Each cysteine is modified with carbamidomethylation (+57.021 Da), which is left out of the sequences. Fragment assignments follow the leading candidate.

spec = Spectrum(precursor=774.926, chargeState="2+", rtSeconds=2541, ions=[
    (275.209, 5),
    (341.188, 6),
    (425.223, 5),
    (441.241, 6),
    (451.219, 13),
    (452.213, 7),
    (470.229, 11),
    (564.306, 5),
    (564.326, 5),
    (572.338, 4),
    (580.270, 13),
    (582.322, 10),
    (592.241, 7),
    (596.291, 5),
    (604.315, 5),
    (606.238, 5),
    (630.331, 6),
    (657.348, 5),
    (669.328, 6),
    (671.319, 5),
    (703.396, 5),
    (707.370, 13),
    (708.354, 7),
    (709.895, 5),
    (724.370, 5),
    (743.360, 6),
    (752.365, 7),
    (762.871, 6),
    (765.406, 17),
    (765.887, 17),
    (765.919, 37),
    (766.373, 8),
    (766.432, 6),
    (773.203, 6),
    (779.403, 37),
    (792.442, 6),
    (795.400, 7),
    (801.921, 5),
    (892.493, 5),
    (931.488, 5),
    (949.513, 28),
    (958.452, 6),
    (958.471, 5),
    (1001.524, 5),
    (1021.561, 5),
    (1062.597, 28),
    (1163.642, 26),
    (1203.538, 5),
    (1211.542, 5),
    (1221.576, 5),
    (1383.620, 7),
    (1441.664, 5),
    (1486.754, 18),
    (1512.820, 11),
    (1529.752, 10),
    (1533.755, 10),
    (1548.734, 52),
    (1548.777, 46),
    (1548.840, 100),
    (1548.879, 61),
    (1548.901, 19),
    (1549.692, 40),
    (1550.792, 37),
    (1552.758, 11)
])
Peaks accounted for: 708.35 y(6), 779.40 y(7) +A, 892.49 y(8) +L, 949.51 y(9) +G, 1062.60 y(10) +L, 1163.64 y(11) +T, 582.32 y(11)^2, 657.35 b(7), 470.23 b(5)-17, 765.92 precursor-18^2, 1548.84 precursor
Putative IDs:
- QGSITLGLANNGYIK: probable
Formula: C68H113N19O22
Calculated mass: 1547.8308 Da
Matched intensity: 33%
Order not fixed by the main ion series: Q1-I4, N10-K15

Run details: Species sampled: Chryseobacterium nematophagum. The sample: material: culture supernatant (secreted proteins); time: overnight culture; extract: TCA precipitation. The protease used was trypsin. Which instrument? timsTOF HT.